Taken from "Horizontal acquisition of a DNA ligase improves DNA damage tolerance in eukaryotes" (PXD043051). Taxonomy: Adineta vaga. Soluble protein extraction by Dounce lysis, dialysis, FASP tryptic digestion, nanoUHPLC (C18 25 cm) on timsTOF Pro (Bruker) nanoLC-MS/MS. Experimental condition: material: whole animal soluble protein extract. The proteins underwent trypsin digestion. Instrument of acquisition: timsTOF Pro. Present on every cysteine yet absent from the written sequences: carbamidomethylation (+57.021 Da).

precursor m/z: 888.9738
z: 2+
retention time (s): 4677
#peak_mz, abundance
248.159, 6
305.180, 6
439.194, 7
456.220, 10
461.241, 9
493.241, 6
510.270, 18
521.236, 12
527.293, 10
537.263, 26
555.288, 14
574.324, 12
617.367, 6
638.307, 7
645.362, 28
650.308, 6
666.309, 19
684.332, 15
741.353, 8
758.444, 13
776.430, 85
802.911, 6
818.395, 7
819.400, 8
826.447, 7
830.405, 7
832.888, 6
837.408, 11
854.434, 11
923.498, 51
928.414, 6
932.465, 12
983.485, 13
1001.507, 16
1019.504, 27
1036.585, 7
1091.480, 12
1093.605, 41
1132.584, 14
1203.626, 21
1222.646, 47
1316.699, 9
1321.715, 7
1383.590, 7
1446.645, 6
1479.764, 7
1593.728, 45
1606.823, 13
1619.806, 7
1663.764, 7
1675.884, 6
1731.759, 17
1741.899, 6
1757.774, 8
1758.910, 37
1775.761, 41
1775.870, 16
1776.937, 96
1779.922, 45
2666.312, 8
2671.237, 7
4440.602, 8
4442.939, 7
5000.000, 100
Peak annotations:
248.159	y_2
776.430	y_7
923.498	y_8
1036.585	y_9
1093.605	y_10
1222.646	y_11
1321.715	y_12
1606.823	y_15
456.220	b_5
555.288	b_6
684.332	b_7
741.353	b_8
854.434	b_9
1001.507	b_10
439.194	b_5-NH3
837.408	b_9-NH3
527.293	a_6
826.447	a_9
1776.937	precursor
Possible sequences:
  GINNGVEGLFPANFVTK [0.99]
Mods: none
Chemical formula: C81H125N21O24
Precursor mass error: +7.0 ppm
Matched intensity: 40%
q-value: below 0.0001
Precursor neutral mass: 1775.933 Da
Order taken from the database: G1-I2, N3-G5, P11-V15, T16-K17